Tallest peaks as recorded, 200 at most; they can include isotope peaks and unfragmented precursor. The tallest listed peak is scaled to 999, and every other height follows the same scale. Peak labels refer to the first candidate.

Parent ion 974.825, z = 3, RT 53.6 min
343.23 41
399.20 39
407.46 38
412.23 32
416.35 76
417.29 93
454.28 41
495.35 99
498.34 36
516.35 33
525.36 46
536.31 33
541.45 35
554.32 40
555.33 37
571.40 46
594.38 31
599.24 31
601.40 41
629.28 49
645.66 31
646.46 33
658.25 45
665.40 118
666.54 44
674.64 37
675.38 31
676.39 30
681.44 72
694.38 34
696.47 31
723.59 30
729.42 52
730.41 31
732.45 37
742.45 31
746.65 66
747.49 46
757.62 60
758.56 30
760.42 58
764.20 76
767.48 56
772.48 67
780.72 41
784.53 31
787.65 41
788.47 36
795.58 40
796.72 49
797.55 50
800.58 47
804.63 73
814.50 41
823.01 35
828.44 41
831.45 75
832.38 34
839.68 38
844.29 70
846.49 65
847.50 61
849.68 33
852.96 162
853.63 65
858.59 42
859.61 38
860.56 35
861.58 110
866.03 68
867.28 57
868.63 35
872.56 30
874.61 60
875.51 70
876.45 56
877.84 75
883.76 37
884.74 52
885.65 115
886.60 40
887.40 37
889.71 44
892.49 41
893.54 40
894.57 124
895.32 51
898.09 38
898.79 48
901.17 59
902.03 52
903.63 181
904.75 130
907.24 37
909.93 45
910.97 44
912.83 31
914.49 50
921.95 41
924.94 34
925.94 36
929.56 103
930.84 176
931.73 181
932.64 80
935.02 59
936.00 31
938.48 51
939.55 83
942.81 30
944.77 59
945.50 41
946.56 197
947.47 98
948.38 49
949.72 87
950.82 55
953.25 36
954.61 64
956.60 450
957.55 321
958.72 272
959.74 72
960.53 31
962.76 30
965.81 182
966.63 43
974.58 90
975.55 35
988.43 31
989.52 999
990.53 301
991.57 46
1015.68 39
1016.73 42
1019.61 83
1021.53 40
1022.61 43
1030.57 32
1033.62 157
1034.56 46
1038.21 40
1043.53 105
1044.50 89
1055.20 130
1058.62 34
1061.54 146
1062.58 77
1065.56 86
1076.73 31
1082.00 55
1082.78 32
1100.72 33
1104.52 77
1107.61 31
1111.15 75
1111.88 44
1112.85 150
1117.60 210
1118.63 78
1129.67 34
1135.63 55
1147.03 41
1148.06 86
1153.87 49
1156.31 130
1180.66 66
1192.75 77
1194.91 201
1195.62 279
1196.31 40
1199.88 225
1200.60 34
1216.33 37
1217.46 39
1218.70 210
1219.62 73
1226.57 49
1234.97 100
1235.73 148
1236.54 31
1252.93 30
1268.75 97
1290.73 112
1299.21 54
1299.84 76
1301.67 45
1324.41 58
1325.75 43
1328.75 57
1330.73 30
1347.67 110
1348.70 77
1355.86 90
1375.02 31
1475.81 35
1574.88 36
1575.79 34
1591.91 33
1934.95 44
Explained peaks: 536.31 = y(4), 665.40 = y(5), 892.49 = y(7), 989.52 = y(8), 495.35 = y(8)++, 1117.60 = y(9), 1218.70 = y(10), 1019.61 = y(18)++, 1055.20 = y(19)++, 1112.85 = y(20)++, 1156.31 = y(21)++, 1199.88 = y(22)++, 1234.97 = y(23)++, 1355.86 = y(25)++, 454.28 = b(4), 525.36 = b(5), 814.50 = b(8), 1022.61 = b(10), 1135.63 = b(11), 1192.75 = b(12), 1591.91 = b(16), 852.96 = b(17)++, 903.63 = b(18)++, 885.65 = b(9) or y(16)-H2O++, 894.57 = y(16)++ or b(18)-H2O++, 666.54 = y(5) 13C, 990.53 = y(8) 13C, 1219.62 = y(10) 13C
Proposed peptides:
#1 IVLQASSN(+0.98)AHLGPSSQLTQPQVEEMTR - high, 95%
Modifications: deamidation on N8 | Molecular formula: C123H204N36O44S | Monoisotopic mass: 2921.4553 Da | Bond coverage: 17 of 26 | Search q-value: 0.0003 | Protein: YbjN domain-containing protein (L860_07950, A0A9X5LTS2) | Location: 70-96 | Protein's organism: Cutibacterium granulosum | Measured neutral mass: 2921.453 Da | Order not shown by the fragments: I1-V2, L3-Q4, P13-Q16, Q21-V22, E24-R27

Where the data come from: The analysed material came from Cutibacterium granulosum DSM 20700. Proteins were subjected to digestion with trypsin. MS instrument: Orbitrap Fusion Lumos | fragmentation: CID. Expect fragment mass errors of up to 0.5 m/z.